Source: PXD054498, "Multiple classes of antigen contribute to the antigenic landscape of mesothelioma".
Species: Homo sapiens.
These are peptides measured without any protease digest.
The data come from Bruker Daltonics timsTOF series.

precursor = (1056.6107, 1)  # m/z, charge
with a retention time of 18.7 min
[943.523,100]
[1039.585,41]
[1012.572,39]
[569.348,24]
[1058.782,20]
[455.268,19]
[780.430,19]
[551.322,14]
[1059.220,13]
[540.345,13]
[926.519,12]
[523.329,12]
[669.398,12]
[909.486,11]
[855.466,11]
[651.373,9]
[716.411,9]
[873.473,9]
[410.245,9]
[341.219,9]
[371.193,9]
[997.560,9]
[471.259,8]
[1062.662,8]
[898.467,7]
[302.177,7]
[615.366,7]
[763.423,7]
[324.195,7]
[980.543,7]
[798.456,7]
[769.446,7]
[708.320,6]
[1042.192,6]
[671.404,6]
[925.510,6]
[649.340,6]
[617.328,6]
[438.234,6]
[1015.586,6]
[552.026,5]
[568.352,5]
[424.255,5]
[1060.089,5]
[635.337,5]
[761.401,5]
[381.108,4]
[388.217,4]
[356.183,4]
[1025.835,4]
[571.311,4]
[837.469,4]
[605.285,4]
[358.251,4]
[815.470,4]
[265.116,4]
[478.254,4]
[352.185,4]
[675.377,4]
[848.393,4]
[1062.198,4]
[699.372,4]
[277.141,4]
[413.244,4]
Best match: IARNLTQQL
ID confidence: very high
Mods: none
Calculated mass: 1055.6087 Da
Error: -5.0 ppm
Intensity explained: 37%
Cleavages seen: 5 of 8
From protein: Perilipin-2 (PLIN2, Q99541)
Residues: 313-321
Protein's organism: Homo sapiens
Fragment annotation:
ion	m/z
y8	943.523
parent-NH3	1039.585
b4	455.268
b7-NH3	780.430
b5-NH3	551.322
b6	669.398
y7-NH3	855.466
y4-H2O	471.259
b8	925.510
b5	568.352
y3	388.217